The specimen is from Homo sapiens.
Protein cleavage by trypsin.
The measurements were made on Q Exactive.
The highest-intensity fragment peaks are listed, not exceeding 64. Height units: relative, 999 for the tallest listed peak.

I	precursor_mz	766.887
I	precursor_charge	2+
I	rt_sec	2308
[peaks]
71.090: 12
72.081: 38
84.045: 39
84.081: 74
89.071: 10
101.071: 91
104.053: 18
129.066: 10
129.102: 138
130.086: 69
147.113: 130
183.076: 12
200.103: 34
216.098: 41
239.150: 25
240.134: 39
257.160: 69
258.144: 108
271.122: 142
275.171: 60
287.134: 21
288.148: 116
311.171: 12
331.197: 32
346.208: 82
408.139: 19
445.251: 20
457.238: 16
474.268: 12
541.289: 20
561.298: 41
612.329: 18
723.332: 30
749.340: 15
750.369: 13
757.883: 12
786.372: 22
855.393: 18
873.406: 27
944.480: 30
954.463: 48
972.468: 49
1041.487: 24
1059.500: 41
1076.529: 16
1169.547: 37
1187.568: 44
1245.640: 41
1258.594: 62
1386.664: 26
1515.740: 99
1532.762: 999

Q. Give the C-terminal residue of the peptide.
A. It is lysine (K).

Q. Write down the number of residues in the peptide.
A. 14 amino acid residues.

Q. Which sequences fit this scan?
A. {"MRPGVAC[+71.0371]SVSQAQK": "near certain"}

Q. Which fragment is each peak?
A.
1532.762 → precursor
271.122 → b2-NH3
129.102 → y1-H2O
147.113 → y1
288.148 → b2
258.144 → y2-NH3
101.071 → Q immonium
346.208 → y3
84.081 → K-NH3 immonium
257.160 → y2-H2O
130.086 → y1-NH3
1258.594 → b12
275.171 → y2
972.468 → b9
954.463 → b9-H2O
1187.568 → b11
561.298 → y5
216.098 → int(SQ)
1245.640 → y12
1059.500 → b10
84.045 → Q-NH3 immonium
72.081 → V immonium
1169.547 → b11-H2O
200.103 → int(QA)
944.480 → a9
873.406 → b8
1386.664 → b13
1041.487 → b10-H2O
786.372 → b7
287.134 → int(SQA)
541.289 → b5
855.393 → b8-H2O
104.053 → M immonium
612.329 → b6
457.238 → y4-NH3
474.268 → y4
757.883 → precursor-H2O++

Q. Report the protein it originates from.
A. Large ribosomal subunit protein uL6 (RPL9, P32969), residues 128 to 141.

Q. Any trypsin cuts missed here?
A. There are none.